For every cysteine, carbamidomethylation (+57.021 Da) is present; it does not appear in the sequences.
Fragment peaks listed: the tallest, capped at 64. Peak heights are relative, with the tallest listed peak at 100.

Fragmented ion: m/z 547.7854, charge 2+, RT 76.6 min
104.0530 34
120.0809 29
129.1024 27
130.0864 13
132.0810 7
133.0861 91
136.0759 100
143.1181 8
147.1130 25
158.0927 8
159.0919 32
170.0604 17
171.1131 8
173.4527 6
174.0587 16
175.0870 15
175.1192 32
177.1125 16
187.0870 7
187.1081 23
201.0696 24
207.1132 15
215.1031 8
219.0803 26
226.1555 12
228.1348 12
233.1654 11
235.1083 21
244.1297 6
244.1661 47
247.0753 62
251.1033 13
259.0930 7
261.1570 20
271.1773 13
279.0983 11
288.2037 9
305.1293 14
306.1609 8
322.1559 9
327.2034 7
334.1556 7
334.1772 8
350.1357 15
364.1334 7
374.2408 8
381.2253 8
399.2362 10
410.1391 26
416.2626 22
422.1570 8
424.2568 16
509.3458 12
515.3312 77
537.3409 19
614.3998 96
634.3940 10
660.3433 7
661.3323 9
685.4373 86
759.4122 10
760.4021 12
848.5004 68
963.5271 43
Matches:
1. MDYAVVQLR (99%)
Modifications: none | Formula: C48H79N13O14S | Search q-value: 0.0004 | Protein match: Methylenetetrahydrofolate--tRNA-(uracil-5-)-methyltransferase TrmFO (trmFO, Q8REM9)
Fragment matches: 104.0530 -> imm(M), 136.0759 -> imm(Y), 143.1181 -> int. AV-CO, 158.0927 -> y1-NH3, 171.1131 -> int. AV, 175.1192 -> y1, 207.1132 -> int. YA-CO, 219.0803 -> a2, 228.1348 -> int. VQ, 235.1083 -> int. YA, 247.0753 -> b2, 251.1033 -> int. DY-CO, 271.1773 -> y2-NH3, 279.0983 -> int. DY, 288.2037 -> y2, 327.2034 -> int. VVQ, 334.1772 -> int. YAV, 350.1357 -> int. DYA, 399.2362 -> y3-NH3, 410.1391 -> b3, 416.2626 -> y3, 515.3312 -> y4, 614.3998 -> y5, 685.4373 -> y6, 848.5004 -> y7, 963.5271 -> y8

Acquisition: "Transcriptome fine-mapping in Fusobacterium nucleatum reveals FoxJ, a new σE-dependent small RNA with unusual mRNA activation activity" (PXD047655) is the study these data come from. Biological source: Fusobacterium nucleatum subsp. nucleatum ATCC 23726. Conditions of this sample: strain: ATCC 23726; material: cells; genome: NZ_CP028109.1. Enzyme used for proteolysis: trypsin. Setup: Orbitrap Fusion, HCD.